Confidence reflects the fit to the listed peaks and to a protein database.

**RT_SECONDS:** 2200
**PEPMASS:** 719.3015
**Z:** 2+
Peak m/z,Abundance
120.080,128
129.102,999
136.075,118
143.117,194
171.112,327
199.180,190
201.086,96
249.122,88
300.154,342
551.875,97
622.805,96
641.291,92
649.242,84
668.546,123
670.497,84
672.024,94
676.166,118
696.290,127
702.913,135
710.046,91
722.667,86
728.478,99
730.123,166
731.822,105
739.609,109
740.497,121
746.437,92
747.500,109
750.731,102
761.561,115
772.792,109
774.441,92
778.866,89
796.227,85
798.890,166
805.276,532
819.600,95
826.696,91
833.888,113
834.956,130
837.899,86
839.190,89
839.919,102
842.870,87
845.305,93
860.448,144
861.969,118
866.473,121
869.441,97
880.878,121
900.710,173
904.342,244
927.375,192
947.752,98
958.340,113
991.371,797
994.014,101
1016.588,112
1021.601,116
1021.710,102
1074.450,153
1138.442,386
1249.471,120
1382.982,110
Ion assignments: 805.276 is y7; 904.342 is y8 +V; 991.371 is y9 +S; 1138.442 is y10 +F; 171.112 is b2 +VA; 300.154 is b3 +E; 927.375 is y9-CH4SO; 1074.450 is y10-CH4SO; 1249.471 is y11-H2O; 143.117 is a2; 120.080 is immonium F
Possible peptides:
- VAEFSVDENGHM[Oxidation]S, 90%
Modifications: oxidation on M12
Chemical formula: C59H88N16O24S
Theoretical neutral mass: 1436.5878 Da
Mass error: +0.4 ppm
Matched intensity: 34%
Bonds covered: 5 of 12

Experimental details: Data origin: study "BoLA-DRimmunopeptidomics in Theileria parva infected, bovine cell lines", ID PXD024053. Sample: Bos taurus. Enzyme field: none; sample not digested.